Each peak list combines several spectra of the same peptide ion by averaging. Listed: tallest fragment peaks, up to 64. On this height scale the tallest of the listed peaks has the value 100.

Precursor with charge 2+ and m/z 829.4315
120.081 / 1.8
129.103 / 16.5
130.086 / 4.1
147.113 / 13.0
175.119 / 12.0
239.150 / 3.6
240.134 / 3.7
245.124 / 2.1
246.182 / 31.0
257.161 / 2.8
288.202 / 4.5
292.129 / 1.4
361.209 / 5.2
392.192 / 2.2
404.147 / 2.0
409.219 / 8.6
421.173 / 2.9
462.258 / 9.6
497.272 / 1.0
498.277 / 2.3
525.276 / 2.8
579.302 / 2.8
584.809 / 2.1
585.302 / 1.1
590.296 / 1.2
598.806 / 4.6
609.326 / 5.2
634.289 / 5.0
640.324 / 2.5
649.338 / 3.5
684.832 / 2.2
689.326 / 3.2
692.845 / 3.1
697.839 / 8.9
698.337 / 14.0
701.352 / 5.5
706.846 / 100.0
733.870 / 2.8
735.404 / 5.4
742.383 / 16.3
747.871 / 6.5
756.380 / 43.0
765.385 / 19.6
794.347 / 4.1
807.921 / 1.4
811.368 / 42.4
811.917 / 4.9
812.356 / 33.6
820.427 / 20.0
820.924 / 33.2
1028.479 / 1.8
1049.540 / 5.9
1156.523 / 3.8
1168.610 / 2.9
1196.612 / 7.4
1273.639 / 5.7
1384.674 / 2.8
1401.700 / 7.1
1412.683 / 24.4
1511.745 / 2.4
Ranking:
* KQQGHRQWFTDVK [very high]
Mods: none
Molecular formula: C74H112N24O20
Intensity explained: 72%
Backbone bonds with an ion: 10 of 12
Source protein: Large ribosomal subunit protein bL21 (rplU, P0AG48)
Location: 85-97
Species: Escherichia coli
Stretches of unproven order: G4-H5, Q7-W8
Labelled peaks:
120.081,imm. F
129.103,y1-H2O
130.086,y1-NH3
147.113,y1
239.150,b2-H2O
240.134,b2-NH3
246.182,y2
257.161,b2
361.209,y3
462.258,y4
525.276,b8(2+)
579.302,b5
590.296,b9-NH3(2+)
598.806,b9(2+)
609.326,y5
640.324,b10-H2O(2+)
649.338,b10(2+)
692.845,y11-NH3(2+)
697.839,b11-H2O(2+)
698.337,b11-NH3(2+)
701.352,y11(2+)
706.846,b11(2+)
735.404,b6
747.871,b12-NH3(2+)
756.380,b12(2+)
765.385,y12(2+)
820.427,prec-H2O(2+)
820.924,prec-NH3(2+)
1049.540,b8
1168.610,a9
1196.612,b9
1273.639,y10
1384.674,y11-NH3
1401.700,y11
1412.683,b11
1511.745,b12

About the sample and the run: Source organism: Escherichia coli. Note that fragmentation was by HCD.